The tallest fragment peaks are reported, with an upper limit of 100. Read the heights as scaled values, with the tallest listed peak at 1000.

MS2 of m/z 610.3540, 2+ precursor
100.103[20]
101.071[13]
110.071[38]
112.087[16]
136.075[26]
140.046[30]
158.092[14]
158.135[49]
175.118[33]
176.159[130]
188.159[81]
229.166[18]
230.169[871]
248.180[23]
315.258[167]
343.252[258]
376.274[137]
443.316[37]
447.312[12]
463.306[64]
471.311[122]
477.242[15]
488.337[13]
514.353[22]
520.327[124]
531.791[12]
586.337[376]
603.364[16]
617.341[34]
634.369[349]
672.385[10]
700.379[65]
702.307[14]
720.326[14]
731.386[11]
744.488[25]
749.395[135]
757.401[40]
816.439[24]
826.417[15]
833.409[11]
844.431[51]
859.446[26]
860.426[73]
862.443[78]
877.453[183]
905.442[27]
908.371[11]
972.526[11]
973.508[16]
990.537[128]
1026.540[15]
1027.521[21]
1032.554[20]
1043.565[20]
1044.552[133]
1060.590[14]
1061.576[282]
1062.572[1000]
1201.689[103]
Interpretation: (tmt)-LQDNGSK(tmt) [high]
PTMs: a TMT 6/10/11-plex tag on the N-terminus and a TMT 6/10/11-plex tag on K7
Elemental formula: C46[13C]8H92N12[15N]2O17
Precursor error: -3.2 ppm
Source protein: Peptidase S9 prolyl oligopeptidase catalytic domain-containing protein (NEMVEDRAFT_v1g163628, A7RWV1)
Precursor neutral mass: 1218.693 Da
Peak identities: 376.274 [y(1)]; 463.306 [y(2)]; 520.327 [y(3)]; 634.369 [y(4)]; 749.395 [y(5)]; 877.453 [y(6)]; 343.252 [b(1)]; 471.311 [b(2)]; 586.337 [b(3)]; 700.379 [b(4)]; 757.401 [b(5)]; 844.431 [b(6)]; 617.341 [y(4)-NH3]; 731.386 [y(5)-H2O]; 859.446 [y(6)-H2O]; 860.426 [y(6)-NH3]; 826.417 [b(6)-H2O]; 315.258 [a(1)]; 443.316 [a(2)]; 672.385 [a(4)]; 816.439 [a(6)]; 101.071 [immonium Q]; 230.169 [tag ion]

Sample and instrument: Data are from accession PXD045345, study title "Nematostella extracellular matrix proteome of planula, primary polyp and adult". Sample: Nematostella vectensis. The sample: material: decellularized mesoglea (extracellular matrix). Digestion: trypsin. The peptides were measured on Q Exactive.